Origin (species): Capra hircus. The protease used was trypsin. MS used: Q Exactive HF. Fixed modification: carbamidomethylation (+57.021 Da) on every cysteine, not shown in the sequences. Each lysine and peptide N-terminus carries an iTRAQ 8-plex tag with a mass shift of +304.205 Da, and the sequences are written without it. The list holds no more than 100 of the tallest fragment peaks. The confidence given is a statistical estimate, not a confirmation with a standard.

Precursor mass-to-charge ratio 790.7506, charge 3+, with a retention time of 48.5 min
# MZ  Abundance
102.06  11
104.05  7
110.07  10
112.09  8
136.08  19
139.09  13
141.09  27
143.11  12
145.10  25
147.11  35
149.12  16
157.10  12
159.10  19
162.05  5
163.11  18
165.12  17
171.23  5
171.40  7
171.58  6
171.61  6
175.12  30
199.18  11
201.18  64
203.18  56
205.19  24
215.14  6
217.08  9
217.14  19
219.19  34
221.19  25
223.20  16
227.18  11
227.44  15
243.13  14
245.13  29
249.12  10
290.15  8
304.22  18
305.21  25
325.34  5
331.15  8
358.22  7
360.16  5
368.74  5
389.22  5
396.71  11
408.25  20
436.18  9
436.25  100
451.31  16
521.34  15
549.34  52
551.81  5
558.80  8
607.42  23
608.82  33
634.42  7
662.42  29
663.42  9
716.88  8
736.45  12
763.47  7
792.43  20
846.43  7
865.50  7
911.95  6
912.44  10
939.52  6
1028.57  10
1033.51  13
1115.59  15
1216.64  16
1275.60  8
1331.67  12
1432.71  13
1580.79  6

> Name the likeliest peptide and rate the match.
1) MLLEFTDTSYEEKR | 99%

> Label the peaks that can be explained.
- 175.12: y1
- 607.42: y2
- 304.22: y2 2+
- 736.45: y3
- 865.50: y4
- 1028.57: y5
- 1115.59: y6
- 1216.64: y7
- 608.82: y7 2+
- 1331.67: y8
- 1432.71: y9
- 436.25: b1
- 549.34: b2
- 662.42: b3
- 408.25: a1
- 521.34: a2
- 634.42: a3
- 102.06: imm(E)
- 104.05: imm(M)
- 112.09: imm(R-NH3)
- 136.08: imm(Y)

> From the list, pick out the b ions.
b1, b2 and b3.

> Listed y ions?
y1, y2, y3, y4, y5, y6, y7, y8 and y9.